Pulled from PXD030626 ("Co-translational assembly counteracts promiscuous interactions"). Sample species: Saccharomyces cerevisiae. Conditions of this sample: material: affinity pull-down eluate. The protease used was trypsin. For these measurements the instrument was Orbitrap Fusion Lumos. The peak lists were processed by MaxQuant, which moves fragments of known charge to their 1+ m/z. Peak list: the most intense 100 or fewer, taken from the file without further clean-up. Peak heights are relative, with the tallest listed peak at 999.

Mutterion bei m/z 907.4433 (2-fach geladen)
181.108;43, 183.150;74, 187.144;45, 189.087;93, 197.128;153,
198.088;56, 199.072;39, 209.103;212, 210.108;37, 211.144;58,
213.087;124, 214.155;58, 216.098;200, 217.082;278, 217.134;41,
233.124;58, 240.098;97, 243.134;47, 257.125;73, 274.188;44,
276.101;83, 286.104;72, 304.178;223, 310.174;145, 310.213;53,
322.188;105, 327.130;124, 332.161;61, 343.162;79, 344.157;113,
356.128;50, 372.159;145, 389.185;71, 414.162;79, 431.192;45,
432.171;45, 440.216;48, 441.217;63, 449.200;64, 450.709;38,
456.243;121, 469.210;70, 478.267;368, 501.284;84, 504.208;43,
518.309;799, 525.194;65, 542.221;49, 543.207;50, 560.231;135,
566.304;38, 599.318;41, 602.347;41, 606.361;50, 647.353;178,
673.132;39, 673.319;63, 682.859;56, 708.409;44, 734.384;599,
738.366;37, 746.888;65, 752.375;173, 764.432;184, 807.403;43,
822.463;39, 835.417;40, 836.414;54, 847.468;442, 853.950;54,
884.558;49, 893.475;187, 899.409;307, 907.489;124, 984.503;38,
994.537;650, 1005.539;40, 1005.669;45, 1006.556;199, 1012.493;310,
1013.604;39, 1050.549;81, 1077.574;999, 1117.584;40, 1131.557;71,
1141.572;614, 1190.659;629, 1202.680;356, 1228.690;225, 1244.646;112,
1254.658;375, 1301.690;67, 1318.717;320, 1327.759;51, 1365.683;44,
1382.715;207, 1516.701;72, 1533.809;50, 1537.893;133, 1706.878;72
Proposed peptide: SESQQIM(ox)FLSEPFVR
Confidence: almost certain, 99%
Elemental formula: C80H124N20O26S
Theoretical neutral mass: 1812.8716 Da
Precursor error: +0.2 ppm
Share of listed intensity explained: 51%
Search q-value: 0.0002
Protein match: CBK1 kinase activator protein MOB2 (MOB2, P43563)
Organism: Saccharomyces cerevisiae
Precursor neutral mass: 1812.872 Da
Annotated peaks: a2 189.087 | b2-H2O 199.072 | b2 217.082 | y2 274.188 | b3-H2O 286.104 | SQQ internal 344.157 | QIM(ox) internal 389.185 | b4-H2O 414.162 | b4 432.171 | y4-NH3 501.284 | y4 518.309 | b5-H2O 542.221 | b5-NH3 543.207 | b5 560.231 | y5 647.353 | b6 673.319 | y11-H2O++ 682.859 | y6 734.384 | y12-H2O++ 746.888 | y7 847.468 | y8 994.537 | y9-CH4SO 1077.574 | y9 1141.572 | y10-CH4SO 1190.659 | y10 1254.658 | y11-CH4SO 1318.717 | y11-NH3 1365.683 | y11 1382.715 | y13-CH4SO 1533.809